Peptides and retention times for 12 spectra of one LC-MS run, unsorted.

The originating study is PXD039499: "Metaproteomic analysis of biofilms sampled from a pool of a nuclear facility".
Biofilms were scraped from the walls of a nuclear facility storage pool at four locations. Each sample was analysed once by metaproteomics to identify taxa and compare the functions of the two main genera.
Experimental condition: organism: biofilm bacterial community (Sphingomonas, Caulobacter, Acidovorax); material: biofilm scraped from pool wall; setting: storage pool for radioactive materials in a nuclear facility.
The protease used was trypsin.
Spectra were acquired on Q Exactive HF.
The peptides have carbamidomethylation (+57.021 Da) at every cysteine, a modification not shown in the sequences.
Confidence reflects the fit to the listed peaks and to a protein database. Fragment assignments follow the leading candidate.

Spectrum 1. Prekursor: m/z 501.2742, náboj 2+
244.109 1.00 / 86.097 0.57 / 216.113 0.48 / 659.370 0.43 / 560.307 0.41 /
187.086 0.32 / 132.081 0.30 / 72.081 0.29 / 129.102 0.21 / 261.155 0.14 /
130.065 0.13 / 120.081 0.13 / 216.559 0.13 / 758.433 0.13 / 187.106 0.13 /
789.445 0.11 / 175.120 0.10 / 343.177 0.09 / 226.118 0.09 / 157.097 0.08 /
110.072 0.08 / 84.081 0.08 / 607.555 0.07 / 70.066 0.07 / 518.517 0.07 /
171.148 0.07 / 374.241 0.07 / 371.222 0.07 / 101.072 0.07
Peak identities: {"immonium V": 72.08, "immonium K-NH3": 84.08, "immonium L/I": 86.10, "y1-H2O": 129.10, "VG internal": 157.10, "a2": 216.11, "b2": 244.11, "y2": 261.16, "b3": 343.18, "y3": 374.24, "y5": 560.31, "y6": 659.37, "y7": 758.43}
Best match: GWVVGELNK
How sure: 99%
Close rivals: none
Recorded at 40.5 min

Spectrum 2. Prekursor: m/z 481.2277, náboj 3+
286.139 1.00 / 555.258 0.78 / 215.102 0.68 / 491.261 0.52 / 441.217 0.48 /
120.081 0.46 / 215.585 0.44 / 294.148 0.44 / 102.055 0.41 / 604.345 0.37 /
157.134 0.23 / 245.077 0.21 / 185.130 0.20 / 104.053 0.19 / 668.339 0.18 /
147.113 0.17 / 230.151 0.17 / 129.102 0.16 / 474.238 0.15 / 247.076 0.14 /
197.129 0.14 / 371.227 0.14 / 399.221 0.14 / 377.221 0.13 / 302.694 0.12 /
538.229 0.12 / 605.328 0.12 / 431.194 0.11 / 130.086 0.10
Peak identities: {"immonium E": 102.06, "immonium M": 104.05, "immonium F": 120.08, "y1-H2O": 129.10, "y1-NH3": 130.09, "y1": 147.11, "AL-CO internal": 157.13, "AL internal": 185.13, "b2": 215.10, "y2-CH4SO": 230.15, "DE internal": 245.08, "MD internal": 247.08, "b3": 286.14, "y2": 294.15, "a4": 371.23, "y3-CH4SO": 377.22, "b4": 399.22, "DALM internal": 431.19, "y3": 441.22, "y4-CH4SO": 491.26, "y4-NH3": 538.23, "y4": 555.26, "y5-CH4SO": 604.35, "y5": 668.34}
Best match: VDALMDEINFM(+15.99)K
How sure: 99%
Close rivals: none
Recorded at 53.5 min

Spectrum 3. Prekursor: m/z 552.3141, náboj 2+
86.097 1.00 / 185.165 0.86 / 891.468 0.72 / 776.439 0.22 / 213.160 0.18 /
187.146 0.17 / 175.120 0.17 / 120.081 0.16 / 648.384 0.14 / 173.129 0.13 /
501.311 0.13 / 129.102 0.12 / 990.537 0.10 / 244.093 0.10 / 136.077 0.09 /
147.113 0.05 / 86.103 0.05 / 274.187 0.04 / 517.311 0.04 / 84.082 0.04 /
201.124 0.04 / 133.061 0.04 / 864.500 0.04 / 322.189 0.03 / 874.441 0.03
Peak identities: {"immonium L/I": 86.10, "immonium F": 120.08, "y1": 175.12, "a2": 185.17, "b2": 213.16, "DQ internal": 244.09, "y2": 274.19, "y4": 501.31, "y5": 648.38, "y6": 776.44, "y7-NH3": 874.44, "y7": 891.47, "y8": 990.54}
Best match: LVDQFNLVR
How sure: 99%
Close rivals: none
Recorded at 45.0 min

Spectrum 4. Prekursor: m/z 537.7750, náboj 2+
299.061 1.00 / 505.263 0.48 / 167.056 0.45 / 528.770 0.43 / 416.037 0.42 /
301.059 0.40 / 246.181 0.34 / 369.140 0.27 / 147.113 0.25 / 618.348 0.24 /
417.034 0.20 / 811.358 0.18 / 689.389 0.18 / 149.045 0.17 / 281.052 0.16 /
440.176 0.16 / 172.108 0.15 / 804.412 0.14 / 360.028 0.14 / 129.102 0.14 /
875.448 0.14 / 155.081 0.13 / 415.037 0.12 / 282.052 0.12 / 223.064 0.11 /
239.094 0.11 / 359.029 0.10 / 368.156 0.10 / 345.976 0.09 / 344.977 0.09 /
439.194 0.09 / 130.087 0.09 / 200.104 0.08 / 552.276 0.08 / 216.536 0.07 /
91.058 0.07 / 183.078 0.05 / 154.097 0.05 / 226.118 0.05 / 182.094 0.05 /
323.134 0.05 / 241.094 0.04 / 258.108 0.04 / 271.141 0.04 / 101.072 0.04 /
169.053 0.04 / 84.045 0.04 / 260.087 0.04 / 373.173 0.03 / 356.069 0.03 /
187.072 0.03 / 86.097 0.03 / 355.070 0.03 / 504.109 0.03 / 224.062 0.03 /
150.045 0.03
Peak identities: {"immonium Q-NH3": 84.05, "immonium L/I": 86.10, "a1": 101.07, "y1-H2O": 129.10, "y1-NH3": 130.09, "y1": 147.11, "a2": 172.11, "b2-H2O": 182.09, "b2-NH3": 183.08, "AD internal": 187.07, "b2": 200.10, "y2": 246.18, "AAD internal": 258.11, "GSD internal": 260.09, "b3": 271.14, "b4-H2O": 368.16, "b4-NH3": 369.14, "IGSD internal": 373.17, "b5-H2O": 439.19, "b5-NH3": 440.18, "y5": 505.26, "parent-H2O++": 528.77, "b6-H2O": 552.28, "y6": 618.35, "y7": 689.39, "y8": 804.41, "b9-H2O": 811.36, "y9": 875.45}
Best match: QAADAIGSDVK
How sure: 99%
Close rivals: none
Recorded at 19.4 min

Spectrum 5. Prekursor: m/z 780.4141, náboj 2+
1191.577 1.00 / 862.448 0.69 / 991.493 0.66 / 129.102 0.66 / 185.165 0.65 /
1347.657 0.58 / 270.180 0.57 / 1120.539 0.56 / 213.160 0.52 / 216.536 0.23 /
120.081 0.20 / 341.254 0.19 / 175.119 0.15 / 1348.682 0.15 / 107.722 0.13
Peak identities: {"immonium F": 120.08, "y1": 175.12, "a2": 185.17, "b2": 213.16, "b3": 270.18, "y8": 862.45, "y9": 991.49, "y10": 1120.54, "y11": 1191.58, "y13": 1347.66}
Best match: LVGVAEEGANGLFQR
How sure: 99%
Close rivals: none
Recorded at 47.3 min

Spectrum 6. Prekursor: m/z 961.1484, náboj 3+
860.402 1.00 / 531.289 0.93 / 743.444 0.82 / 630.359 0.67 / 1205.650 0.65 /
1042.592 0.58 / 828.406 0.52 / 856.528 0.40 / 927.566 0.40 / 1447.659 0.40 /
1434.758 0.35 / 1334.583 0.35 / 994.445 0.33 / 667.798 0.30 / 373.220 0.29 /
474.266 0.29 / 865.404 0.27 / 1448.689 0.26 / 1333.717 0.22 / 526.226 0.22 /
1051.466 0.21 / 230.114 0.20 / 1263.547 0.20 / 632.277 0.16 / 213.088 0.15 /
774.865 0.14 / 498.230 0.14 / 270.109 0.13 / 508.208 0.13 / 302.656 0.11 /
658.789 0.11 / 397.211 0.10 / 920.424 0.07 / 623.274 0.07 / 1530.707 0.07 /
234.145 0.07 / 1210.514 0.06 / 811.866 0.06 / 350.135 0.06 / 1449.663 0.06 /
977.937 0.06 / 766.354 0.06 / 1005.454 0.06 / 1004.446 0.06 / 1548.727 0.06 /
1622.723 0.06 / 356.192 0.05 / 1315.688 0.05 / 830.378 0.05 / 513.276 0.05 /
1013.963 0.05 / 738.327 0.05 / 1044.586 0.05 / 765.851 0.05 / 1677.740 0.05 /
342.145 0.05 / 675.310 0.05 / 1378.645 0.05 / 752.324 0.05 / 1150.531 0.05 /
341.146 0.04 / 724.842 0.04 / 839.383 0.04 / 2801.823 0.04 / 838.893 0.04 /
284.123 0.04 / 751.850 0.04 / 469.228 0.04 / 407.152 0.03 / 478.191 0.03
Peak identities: {"PD internal": 213.09, "TQ internal": 230.11, "GPD internal": 270.11, "EGP internal": 284.12, "GPDA internal": 341.15, "YDA internal": 350.14, "y3-NH3": 356.19, "y3": 373.22, "IEGP internal": 397.21, "PEIE internal": 469.23, "y4": 474.27, "QYDA internal": 478.19, "a5": 498.23, "b5-H2O": 508.21, "y5-H2O": 513.28, "b5": 526.23, "y5": 531.29, "b6": 623.27, "y6": 630.36, "b12++": 632.28, "b13-H2O++": 658.79, "b13++": 667.80, "y7": 743.44, "b7": 752.32, "b15-H2O++": 765.85, "b15-H2O++ M+1": 766.35, "b15++": 774.87, "b16-NH3++": 830.38, "b16++": 838.89, "y8": 856.53, "b8": 865.40, "b17++": 920.42, "y9": 927.57, "b18++": 977.94, "b9": 994.45, "b19-H2O++": 1004.45, "y10": 1042.59, "b10": 1051.47, "y11": 1205.65, "b12": 1263.55, "y12-H2O": 1315.69, "y12": 1333.72, "b13": 1334.58, "y13": 1434.76, "b14": 1447.66, "b15-H2O": 1530.71, "b15": 1548.73}
Best match: TDTAHPEIEGPDALTQYDAIIVGTPTR
How sure: 99%
Close rivals: none
Recorded at 56.2 min

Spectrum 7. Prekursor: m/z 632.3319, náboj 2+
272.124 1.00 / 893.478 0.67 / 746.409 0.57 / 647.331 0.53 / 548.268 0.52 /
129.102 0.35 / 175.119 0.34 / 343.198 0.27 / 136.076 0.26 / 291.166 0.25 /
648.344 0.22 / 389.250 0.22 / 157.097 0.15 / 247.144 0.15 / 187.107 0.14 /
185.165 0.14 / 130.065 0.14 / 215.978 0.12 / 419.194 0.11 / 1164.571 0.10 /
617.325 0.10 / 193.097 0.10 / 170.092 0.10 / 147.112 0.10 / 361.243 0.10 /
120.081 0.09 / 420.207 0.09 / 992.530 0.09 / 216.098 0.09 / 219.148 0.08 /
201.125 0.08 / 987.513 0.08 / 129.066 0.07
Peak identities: {"immonium F": 120.08, "GA internal": 129.07, "a2": 129.10, "y1": 147.11, "b2": 157.10, "y2-NH3": 187.11, "VF-CO internal": 219.15, "VF internal": 247.14, "b3": 272.12, "y3": 291.17, "GDVF internal": 419.19, "y4": 420.21, "y6": 548.27, "b6": 617.33, "y7": 647.33, "y8": 746.41, "y9": 893.48, "y10": 992.53, "y12": 1164.57}
Best match: VGDVFVVGAESGK
How sure: 99%
Close rivals: none
Recorded at 40.6 min

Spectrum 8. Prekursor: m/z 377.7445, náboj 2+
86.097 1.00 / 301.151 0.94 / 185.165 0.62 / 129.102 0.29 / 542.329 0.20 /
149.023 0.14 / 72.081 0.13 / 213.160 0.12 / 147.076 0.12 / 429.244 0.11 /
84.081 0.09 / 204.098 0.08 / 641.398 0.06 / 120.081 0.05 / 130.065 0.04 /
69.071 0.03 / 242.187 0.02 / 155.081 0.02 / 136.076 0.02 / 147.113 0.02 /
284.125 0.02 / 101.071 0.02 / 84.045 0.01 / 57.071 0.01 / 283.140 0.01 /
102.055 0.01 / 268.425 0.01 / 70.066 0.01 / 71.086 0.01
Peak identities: {"immonium P": 70.07, "immonium V": 72.08, "immonium Q-NH3": 84.05, "immonium K-NH3": 84.08, "immonium L/I": 86.10, "immonium Q": 101.07, "y1": 147.08, "PG internal": 155.08, "a2": 185.17, "y2": 204.10, "b2": 213.16, "LK internal": 242.19, "y3-H2O": 283.14, "y3-NH3": 284.13, "y3": 301.15, "y4": 429.24, "y5": 542.33, "y6": 641.40}
Best match: IVLKPGQ
How sure: 99%
Close rivals: none
Recorded at 21.2 min

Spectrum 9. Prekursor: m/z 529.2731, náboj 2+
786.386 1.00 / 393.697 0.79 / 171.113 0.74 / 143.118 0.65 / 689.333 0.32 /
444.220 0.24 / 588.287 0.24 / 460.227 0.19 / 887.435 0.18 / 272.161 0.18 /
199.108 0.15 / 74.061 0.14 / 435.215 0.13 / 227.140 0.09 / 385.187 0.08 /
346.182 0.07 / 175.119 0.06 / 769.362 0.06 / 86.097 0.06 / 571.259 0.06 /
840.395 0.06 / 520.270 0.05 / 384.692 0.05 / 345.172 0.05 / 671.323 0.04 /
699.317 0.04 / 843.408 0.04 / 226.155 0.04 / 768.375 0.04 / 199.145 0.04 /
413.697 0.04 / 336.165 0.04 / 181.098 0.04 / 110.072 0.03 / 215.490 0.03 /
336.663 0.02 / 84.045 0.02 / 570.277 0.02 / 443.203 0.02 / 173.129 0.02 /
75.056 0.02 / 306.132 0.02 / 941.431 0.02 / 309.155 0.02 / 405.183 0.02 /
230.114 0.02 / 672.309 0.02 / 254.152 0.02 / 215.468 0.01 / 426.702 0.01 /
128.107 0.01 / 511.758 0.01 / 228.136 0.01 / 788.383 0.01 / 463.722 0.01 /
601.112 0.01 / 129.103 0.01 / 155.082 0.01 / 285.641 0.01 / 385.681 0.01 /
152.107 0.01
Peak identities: {"immonium T": 74.06, "immonium Q-NH3": 84.05, "immonium L/I": 86.10, "a2": 143.12, "b2": 171.11, "y1": 175.12, "TP-H2O internal": 181.10, "TP internal": 199.11, "TQ internal": 230.11, "b3-H2O": 254.15, "b3": 272.16, "y6-H2O++": 336.17, "y6++": 345.17, "y3": 346.18, "y7-H2O++": 384.69, "y7-NH3++": 385.19, "y7++": 393.70, "y8-H2O++": 435.22, "y4-NH3": 443.20, "y8++": 444.22, "y4": 460.23, "parent-H2O++": 520.27, "y5-NH3": 571.26, "y5": 588.29, "y6-H2O": 671.32, "y6-NH3": 672.31, "y6": 689.33, "y7-H2O": 768.38, "y7-NH3": 769.36, "y7": 786.39, "y8": 887.44}
Best match: GITPTQNGNR
How sure: 99%
Close rivals: none
Recorded at 11.6 min

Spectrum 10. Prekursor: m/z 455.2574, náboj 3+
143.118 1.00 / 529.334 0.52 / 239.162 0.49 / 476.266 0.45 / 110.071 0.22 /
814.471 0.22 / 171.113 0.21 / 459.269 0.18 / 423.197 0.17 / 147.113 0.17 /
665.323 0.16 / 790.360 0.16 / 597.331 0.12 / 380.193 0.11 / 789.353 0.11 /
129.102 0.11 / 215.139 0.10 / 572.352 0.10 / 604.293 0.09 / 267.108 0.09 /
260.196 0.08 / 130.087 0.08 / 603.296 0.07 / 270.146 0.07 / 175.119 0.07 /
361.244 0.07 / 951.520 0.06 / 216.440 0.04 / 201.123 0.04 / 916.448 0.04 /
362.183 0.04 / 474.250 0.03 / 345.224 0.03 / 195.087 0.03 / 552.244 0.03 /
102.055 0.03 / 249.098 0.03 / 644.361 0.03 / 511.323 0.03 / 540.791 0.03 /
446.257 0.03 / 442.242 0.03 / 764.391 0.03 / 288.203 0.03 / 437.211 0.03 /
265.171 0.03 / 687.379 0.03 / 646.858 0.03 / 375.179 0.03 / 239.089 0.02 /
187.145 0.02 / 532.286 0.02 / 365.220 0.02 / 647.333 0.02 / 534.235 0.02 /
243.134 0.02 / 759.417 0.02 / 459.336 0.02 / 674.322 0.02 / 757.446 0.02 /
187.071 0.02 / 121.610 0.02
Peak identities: {"immonium E": 102.06, "immonium H": 110.07, "y1-H2O": 129.10, "y1-NH3": 130.09, "a2": 143.12, "y1": 147.11, "b2": 171.11, "TI-CO internal": 187.15, "HG internal": 195.09, "TI internal": 215.14, "LE internal": 243.13, "EH-H2O internal": 249.10, "y2": 260.20, "y5++": 265.17, "EH internal": 267.11, "PAT internal": 270.15, "y3": 361.24, "LEH-H2O internal": 362.18, "LEH internal": 380.19, "HGLD internal": 423.20, "LEHG internal": 437.21, "y9++": 476.27, "y5-H2O": 511.32, "y5": 529.33, "b5-H2O": 532.29, "y10++": 540.79, "y11++": 597.33, "y6": 644.36, "y12++": 646.86, "y7": 757.45, "y8": 814.47, "y9": 951.52}
Best match: AVLEHGLDPATIK
How sure: 99%
Close rivals: none
Recorded at 32.7 min

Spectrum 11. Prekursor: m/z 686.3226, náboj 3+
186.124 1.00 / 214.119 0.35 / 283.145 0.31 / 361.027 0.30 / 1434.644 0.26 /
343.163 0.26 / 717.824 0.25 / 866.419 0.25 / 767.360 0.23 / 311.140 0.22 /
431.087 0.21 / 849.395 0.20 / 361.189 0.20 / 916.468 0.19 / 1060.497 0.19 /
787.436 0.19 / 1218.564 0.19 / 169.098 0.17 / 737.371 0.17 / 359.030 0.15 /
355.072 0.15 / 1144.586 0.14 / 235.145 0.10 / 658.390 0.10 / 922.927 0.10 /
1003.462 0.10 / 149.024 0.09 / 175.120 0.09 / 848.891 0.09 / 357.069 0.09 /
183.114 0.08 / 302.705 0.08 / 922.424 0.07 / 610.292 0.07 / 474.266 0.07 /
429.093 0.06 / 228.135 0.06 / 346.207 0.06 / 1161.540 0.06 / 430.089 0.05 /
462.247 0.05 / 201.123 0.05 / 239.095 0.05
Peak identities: {"y1": 175.12, "a2": 186.12, "b2": 214.12, "FY-CO internal": 283.15, "FY internal": 311.14, "b3": 361.19, "y3": 462.25, "y12++": 717.82, "y5": 737.37, "y13++": 767.36, "b15++": 848.89, "y6-NH3": 849.40, "y6": 866.42, "y15++": 922.42, "y15++ M+1": 922.93, "y7": 1003.46, "y8": 1060.50, "y9": 1161.54, "y10": 1218.56, "y12": 1434.64}
Best match: NVFYVSEGTGHEFQTWR
How sure: 99%
Close rivals: none
Likely also present: LNDLEEALQQAK/2 at m/z 686.36, with b2 228.14, b3 343.16, y3 346.21, y4 474.27, y6 658.39, y7 787.44, y10 1144.59
Recorded at 45.7 min

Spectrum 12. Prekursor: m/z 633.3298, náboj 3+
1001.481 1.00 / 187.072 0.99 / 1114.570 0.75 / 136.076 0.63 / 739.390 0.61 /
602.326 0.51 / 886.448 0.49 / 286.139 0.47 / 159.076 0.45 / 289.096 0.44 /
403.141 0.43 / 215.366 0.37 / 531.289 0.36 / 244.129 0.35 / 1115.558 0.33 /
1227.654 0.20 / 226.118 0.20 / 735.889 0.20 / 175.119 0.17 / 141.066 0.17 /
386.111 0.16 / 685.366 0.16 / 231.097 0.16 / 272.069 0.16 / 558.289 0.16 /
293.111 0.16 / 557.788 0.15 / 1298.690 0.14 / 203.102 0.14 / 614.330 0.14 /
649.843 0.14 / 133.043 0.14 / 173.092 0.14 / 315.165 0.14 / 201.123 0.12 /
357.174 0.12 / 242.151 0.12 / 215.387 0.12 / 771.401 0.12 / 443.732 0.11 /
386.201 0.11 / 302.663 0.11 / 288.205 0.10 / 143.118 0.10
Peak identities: {"a2": 159.08, "AT internal": 173.09, "y1": 175.12, "b2": 187.07, "AAT-H2O internal": 226.12, "VAA internal": 242.15, "AAT internal": 244.13, "b3": 286.14, "AATA internal": 315.17, "b4": 357.17, "y8++": 443.73, "y5": 531.29, "y10++": 557.79, "y10++ M+1": 558.29, "y6": 602.33, "y11++": 614.33, "y12++": 649.84, "y13++": 685.37, "y14++": 735.89, "y7": 739.39, "y15++": 771.40, "y8": 886.45, "y9": 1001.48, "y10": 1114.57, "y11": 1227.65, "y12": 1298.69}
Best match: GEVAATAALLDFHAGEAVR
How sure: 99%
Close rivals: none
Recorded at 50.2 min